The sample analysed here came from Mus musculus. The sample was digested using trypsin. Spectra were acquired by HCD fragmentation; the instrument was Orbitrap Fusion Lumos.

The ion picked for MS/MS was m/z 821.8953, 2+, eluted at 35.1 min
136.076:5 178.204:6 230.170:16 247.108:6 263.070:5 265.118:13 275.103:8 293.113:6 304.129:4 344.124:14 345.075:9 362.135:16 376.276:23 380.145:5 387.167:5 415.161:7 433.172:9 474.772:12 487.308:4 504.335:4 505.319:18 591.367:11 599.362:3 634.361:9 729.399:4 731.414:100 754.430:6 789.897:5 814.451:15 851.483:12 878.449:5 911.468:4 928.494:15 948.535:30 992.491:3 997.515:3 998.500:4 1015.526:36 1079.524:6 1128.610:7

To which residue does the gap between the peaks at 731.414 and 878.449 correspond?
Peak-to-peak difference 147.035; matches methionine (M) with oxidation, residue mass 147.035.

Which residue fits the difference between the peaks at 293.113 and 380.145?
The interval measures 87.032 and matches serine (S), residue mass 87.032.

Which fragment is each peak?
731.414 is y4 | 1015.526 is y7-CH4SO | 376.276 is y1 | 505.319 is y2 | 230.170 is cleaved tag | 362.135 is b3-H2O | 814.451 is y5-CH4SO | 928.494 is y6-CH4SO | 265.118 is a2 | 634.361 is y3 | 433.172 is b4-H2O | 275.103 is b2-H2O | 1128.610 is y8-CH4SO | 1079.524 is y7 | 293.113 is b2 | 789.897 is prec-CH4SO++ | 136.076 is immonium Y | 380.145 is b3 | 878.449 is y5 | 487.308 is y2-H2O | 992.491 is y6

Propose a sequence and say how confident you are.
EYSALSNM(+15.99)PEEK(+229.16)
ID confidence: 99%

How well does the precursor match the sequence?
Theory gives m/z 821.8952; the error is then +0.1 ppm.

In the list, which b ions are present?
b2 and b3.